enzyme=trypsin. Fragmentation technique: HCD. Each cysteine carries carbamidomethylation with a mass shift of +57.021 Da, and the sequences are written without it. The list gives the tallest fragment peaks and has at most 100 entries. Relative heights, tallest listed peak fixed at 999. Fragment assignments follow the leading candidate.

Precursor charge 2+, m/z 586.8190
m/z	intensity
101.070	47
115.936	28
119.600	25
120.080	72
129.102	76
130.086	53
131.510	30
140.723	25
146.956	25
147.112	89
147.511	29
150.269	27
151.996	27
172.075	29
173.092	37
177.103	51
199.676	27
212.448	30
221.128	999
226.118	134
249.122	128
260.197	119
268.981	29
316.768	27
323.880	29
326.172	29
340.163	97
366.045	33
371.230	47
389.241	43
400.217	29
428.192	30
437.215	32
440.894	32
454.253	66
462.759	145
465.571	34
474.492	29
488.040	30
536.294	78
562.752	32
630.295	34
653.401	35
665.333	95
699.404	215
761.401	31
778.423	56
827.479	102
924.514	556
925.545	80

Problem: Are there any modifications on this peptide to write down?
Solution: No modification to report.

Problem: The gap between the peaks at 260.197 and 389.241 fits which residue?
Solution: It works out to 129.044, which fits glutamate (E) (residue mass 129.043).

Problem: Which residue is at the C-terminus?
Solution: Lysine [K].

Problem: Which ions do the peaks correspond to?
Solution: 147.11 (y1+ +K) | 260.20 (y2+ +L) | 389.24 (y3+ +E) | 699.40 (y6+ +NPV) | 924.51 (y8+ +PQ) | 462.76 (y8++) | 536.29 (y9++ +F) | 249.12 (b2+ +TF) | 129.10 (y1-H2O+) | 130.09 (y1-NH3+) | 371.23 (y3-H2O+) | 454.25 (y8-NH3++) | 221.13 (a2+) | 226.12 (internal PQ) | 326.17 (internal PVE) | 340.16 (internal PQN) | 437.22 (internal PQNP) | 101.07 (imm. Q) | 120.08 (imm. F)

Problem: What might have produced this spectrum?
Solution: TFPQNPVELK, 0.99

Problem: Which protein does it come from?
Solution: Microtubule-actin cross-linking factor 1, isoforms 1/2/3/4/5 (MACF1, Q9UPN3), residues 341 to 350.

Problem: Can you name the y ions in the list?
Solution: y1, y2, y3, y6, y8 and y9.

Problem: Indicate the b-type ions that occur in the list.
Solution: b2.

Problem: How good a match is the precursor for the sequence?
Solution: The mass error is -0.2 ppm, as the calculated m/z is 586.8191.